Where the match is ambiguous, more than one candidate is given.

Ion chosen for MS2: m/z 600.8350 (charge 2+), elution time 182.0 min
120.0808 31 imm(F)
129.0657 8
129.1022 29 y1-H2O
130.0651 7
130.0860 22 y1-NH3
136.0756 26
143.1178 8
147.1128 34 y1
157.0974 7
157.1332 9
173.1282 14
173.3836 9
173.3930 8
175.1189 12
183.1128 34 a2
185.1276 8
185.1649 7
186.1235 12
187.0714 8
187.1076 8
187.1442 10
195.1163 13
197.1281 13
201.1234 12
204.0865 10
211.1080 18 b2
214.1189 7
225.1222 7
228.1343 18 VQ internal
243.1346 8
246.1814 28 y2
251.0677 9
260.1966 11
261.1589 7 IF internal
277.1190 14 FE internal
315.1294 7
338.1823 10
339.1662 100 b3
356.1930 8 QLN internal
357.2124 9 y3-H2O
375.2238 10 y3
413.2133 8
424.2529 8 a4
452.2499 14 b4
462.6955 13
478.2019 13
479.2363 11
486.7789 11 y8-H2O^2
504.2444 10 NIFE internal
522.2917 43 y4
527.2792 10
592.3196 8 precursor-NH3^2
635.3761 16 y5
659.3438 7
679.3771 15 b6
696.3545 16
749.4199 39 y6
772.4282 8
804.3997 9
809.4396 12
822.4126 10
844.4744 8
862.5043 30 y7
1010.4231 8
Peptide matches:
1. [Gln->pyro-Glu]-QVQLNIFEVK (prob. 99%)
Modified residues: cyclisation to pyroglutamate on the N-terminus
Backbone bonds with an ion: 8 of 9
Precursor neutral mass: 1199.655 Da
Residues whose order the peaks leave open: Q1-V2

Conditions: Label-free metaproteomics of stool microbes from healthy volunteers and ulcerative colitis patients, run in parallel with 16S rRNA sequencing, to find proteins differing between the groups. A subset of samples was also enriched with a biotinylated fluorophosphonate probe to profile active serine hydrolases. Recorded for this sample: organism: human gut microbiota; material: fecal microbes (stool). The digesting enzyme was trypsin. Instrument = Orbitrap Fusion; fragmentation = HCD.